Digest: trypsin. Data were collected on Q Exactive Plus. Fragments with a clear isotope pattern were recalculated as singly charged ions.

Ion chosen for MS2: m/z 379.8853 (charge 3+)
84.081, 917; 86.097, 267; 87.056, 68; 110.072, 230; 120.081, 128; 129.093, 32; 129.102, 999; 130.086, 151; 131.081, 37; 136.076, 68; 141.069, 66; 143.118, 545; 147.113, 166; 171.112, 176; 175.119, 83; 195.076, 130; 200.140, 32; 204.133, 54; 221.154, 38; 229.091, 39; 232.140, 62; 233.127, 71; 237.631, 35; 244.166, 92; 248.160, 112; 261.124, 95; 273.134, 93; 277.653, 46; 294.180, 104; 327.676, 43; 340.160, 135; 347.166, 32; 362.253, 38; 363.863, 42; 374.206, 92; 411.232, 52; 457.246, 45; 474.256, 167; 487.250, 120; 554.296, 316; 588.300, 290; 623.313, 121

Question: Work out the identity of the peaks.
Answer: 147.113 [y1 +K] | 294.180 [y2 +F] | 457.246 [y3 +Y] | 554.296 [y4 +P] | 277.653 [y4²⁺] | 129.102 [y1-H2O] | 130.086 [y1-NH3] | 340.160 [b3-NH3] | 374.206 [prec-NH3³⁺] | 84.081 [immonium K-NH3] | 87.056 [immonium N] | 120.081 [immonium F] | 136.076 [immonium Y]

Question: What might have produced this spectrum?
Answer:
1) KNNVKPYFK: 98%

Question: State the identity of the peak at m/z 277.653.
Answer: The peak at m/z 277.653 is assigned to y4²⁺, which represents the last 4 residues (PYFK), charge 2+.

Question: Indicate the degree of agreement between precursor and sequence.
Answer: The mass error is -0.1 ppm, as the calculated m/z is 379.8854.

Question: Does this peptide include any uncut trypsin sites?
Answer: 1, on the C-terminal side of K1.